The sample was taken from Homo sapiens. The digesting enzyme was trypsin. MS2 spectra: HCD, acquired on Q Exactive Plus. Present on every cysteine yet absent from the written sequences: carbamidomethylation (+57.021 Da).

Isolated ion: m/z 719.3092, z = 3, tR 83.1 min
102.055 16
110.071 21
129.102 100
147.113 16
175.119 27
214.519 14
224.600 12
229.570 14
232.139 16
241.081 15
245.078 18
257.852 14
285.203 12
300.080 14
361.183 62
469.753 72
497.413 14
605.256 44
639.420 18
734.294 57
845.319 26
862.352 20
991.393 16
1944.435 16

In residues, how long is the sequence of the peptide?
17 residues in total.

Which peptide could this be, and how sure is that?
1. KRQLLDS[Phospho]DEEQEEDEGR: firm

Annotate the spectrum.
* 102.06 = Imm-E
* 175.12 = y1
* 232.14 = y2
* 245.08 = int DE
* 285.20 = b2
* 361.18 = y3
* 469.75 = b8-H3PO4^2
* 605.26 = y5
* 734.29 = y6
* 845.32 = y7-NH3
* 862.35 = y7
* 991.39 = y8